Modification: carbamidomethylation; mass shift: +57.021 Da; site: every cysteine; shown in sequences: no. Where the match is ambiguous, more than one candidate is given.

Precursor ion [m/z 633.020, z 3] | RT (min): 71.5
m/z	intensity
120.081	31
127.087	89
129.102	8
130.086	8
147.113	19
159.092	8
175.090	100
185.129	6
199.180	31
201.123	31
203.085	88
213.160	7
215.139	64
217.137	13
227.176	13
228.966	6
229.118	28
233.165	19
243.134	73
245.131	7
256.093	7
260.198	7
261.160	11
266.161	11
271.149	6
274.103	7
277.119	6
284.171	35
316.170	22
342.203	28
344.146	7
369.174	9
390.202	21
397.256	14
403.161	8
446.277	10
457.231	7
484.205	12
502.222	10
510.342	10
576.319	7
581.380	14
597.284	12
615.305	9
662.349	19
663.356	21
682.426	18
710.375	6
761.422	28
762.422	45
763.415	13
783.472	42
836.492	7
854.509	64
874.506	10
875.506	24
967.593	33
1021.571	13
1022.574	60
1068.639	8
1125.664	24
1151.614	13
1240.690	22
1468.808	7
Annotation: 147.113 (y1); 284.171 (y2); 397.256 (y3); 510.342 (y4); 581.380 (y5); 682.426 (y6); 783.472 (y7); 854.509 (y8); 967.593 (y9); 1068.639 (y10); 1125.664 (y11); 1240.690 (y12); 1468.808 (y14); 203.085 (b2); 316.170 (b3); 129.102 (y1-H2O); 130.086 (y1-NH3); 266.161 (y2-H2O); 836.492 (y8-H2O); 175.090 (a2); 256.093 (internal-DGT-H2O); 274.103 (internal-DGT); 342.203 (internal-ILD); 344.146 (internal-DLD); 457.231 (internal-LDLD)
Leading candidate: AMILDLDGTLATTALLHK
Posterior probability: 99%
Runners-up: -
Modified residues: none
Chemical formula: C84H145N21O26S
Explained intensity: 43%
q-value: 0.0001
Observed mass: 1896.038 Da

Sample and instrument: Sample details: organism: Metallosphaera javensis; material: whole cells; treatment: none (host monoculture). Digested with trypsin. Fragmentation: HCD; instrument: Orbitrap Exploris 480.